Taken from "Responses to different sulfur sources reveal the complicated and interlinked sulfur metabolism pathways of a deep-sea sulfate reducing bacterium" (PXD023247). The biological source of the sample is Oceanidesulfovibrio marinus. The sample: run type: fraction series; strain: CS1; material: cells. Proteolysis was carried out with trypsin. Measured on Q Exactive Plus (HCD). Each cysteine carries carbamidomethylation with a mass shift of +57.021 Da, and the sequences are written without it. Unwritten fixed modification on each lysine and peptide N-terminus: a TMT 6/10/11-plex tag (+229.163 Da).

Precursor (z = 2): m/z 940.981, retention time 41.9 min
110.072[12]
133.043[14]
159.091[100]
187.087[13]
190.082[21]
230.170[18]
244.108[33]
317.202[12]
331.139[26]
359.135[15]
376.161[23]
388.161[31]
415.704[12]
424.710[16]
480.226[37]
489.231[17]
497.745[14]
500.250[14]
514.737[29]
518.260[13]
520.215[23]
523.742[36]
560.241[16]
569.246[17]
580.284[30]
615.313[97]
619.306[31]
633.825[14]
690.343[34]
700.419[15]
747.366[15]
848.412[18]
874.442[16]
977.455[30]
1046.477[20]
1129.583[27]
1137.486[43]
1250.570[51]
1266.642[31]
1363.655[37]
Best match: SLAGAAWQDHPPGFTP
Probability correct: 0.90
Other possibilities: none
Calculated monoisotopic mass: 1879.9420 Da; Matched intensity: 39%
Peak identities: 110.072 [imm. H] | 159.091 [imm. W] | 230.170 [tag ion] | 317.202 [b1] | 489.231 [y9-H2O^2] | 500.250 [y5-H2O] | 518.260 [y5] | 615.313 [y6] | 633.825 [b10^2] | 700.419 [b6] | 874.442 [b15-H2O^2] | 977.455 [y9-H2O] | 1129.583 [b9] | 1266.642 [b10]